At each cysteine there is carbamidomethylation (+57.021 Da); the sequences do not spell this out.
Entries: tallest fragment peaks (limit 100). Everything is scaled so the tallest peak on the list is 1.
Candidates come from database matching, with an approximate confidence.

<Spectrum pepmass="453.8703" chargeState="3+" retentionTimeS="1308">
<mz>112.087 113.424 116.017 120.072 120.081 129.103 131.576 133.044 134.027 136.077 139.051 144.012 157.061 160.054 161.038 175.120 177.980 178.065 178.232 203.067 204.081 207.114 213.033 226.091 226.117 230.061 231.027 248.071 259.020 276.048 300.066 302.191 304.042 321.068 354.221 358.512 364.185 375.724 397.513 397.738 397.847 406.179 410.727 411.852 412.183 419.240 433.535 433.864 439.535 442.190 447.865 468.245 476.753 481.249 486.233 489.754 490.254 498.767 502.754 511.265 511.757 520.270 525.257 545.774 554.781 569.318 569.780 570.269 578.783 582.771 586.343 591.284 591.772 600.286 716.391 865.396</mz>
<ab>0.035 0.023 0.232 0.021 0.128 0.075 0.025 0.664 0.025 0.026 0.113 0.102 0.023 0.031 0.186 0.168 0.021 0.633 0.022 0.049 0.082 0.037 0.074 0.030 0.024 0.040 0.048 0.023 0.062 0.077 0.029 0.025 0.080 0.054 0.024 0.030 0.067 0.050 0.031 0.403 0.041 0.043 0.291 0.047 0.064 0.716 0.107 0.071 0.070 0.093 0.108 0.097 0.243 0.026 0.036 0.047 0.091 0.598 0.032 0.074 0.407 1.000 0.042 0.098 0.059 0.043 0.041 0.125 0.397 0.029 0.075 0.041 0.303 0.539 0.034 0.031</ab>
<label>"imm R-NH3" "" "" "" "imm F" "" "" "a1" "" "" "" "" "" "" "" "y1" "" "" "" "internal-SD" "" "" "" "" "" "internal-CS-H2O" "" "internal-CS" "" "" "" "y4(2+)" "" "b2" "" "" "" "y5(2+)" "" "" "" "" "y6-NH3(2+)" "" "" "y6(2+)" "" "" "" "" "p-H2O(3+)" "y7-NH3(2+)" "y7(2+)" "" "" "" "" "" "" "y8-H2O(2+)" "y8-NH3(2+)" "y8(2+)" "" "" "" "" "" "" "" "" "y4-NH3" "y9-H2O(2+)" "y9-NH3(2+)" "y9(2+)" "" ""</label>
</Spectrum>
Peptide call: CCSDSFTK[+43.0058]RR
Estimated confidence: 85%
Could also be: none of these (confidence 15%)
Mods: carbamylation on K8
Monoisotopic mass: 1358.5820 Da
Cleavages seen: 7 of 9
Taxon: Pogona vitticeps
Precursor neutral mass: 1358.589 Da

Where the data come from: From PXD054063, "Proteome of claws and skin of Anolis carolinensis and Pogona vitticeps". Organisms in this study: Anolis carolinensis and Pogona vitticeps. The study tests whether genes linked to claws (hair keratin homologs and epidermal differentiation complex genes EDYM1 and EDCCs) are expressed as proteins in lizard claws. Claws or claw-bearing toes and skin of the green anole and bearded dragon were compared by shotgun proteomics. Sample conditions: material: back skin. Proteolysis: trypsin. Run on Orbitrap Exploris 480, fragmented with HCD.